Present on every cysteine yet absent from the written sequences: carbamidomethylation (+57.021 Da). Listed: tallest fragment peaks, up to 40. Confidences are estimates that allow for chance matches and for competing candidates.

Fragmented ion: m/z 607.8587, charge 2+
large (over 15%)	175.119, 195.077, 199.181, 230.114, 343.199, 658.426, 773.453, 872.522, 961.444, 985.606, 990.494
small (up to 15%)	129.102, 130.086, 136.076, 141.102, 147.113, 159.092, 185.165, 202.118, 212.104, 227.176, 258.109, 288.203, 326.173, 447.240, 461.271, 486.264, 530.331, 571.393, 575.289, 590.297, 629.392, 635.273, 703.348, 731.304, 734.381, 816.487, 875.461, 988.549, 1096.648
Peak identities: y1 at 175.119, int LI-CO at 199.181, a2 at 202.118, b2-H2O at 212.104, int LI at 227.176, b2 at 230.114, y2 at 288.203, b3-NH3 at 326.173, b3 at 343.199, y5 at 571.393, y6 at 658.426, y7 at 773.453, y8 at 872.522, y9 at 985.606
Best hit: TQLVDSGLILR
Match confidence: very high
Modifications: none
Formula: C53H95N15O17
Matched intensity: 69%
Measured neutral mass: 1213.703 Da
Order not shown by the fragments: T1-Q2, G7-I9
Probably mixed in: TSSMLDLIGGGSQQNASR/3 at m/z 607.96, with y5 at 575.289, b6 at 635.273, y6 at 703.348, y10 at 961.444

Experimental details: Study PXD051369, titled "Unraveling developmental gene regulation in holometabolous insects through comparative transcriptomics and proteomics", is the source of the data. organism=Bombyx mori. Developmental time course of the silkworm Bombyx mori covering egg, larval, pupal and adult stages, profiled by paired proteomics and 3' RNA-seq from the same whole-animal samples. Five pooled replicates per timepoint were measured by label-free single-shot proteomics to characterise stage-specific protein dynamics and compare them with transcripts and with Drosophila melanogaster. Experimental condition: material: whole animal; time: egg, freshly laid (white); stage: egg. Proteins were subjected to digestion with trypsin. Fragmentation was carried out by HCD, with Orbitrap Exploris 480 as the instrument.